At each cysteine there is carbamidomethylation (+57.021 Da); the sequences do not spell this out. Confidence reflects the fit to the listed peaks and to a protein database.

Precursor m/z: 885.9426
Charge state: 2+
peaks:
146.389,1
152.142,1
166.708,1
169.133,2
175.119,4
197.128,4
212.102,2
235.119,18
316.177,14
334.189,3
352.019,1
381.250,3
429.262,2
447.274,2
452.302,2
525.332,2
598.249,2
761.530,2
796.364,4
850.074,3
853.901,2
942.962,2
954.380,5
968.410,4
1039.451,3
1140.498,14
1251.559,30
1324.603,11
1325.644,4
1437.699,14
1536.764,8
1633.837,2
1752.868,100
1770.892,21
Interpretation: HPVIAITAGDNAGSYER (0.99)
Mods: none | Formula: C76H119N23O26 | Calculated monoisotopic mass: 1769.8697 Da | Precursor mass error: +0.6 ppm | Share of listed intensity explained: 43% | Backbone bonds with an ion: 9 of 16 | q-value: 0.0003 | Protein's organism: Enterobacter cloacae | Order not shown by the fragments: A5-I6, G9-D10, N11-E16
Marked peaks:
precursor 1770.89
b2 235.12
b3-H2O 316.18
y14 1437.70
y11 1140.50
y13 1324.60
y15 1536.76
y7 796.36
y9 968.41
y1 175.12
y10 1039.45
PVIA internal 381.25
b3 334.19
y16 1633.84
b4 447.27
b4-H2O 429.26

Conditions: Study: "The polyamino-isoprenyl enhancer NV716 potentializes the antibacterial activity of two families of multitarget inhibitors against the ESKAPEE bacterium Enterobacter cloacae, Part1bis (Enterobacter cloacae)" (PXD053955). The sample comes from Enterobacter cloacae. Sample conditions: strain: ATCC 23355; material: cell lysate; extract: streptavidin enrichment of click-labelled proteins. Proteins were digested with trypsin. These spectra were measured on Q Exactive Plus. The peak lists were processed by MaxQuant, which moves fragments of known charge to their 1+ m/z.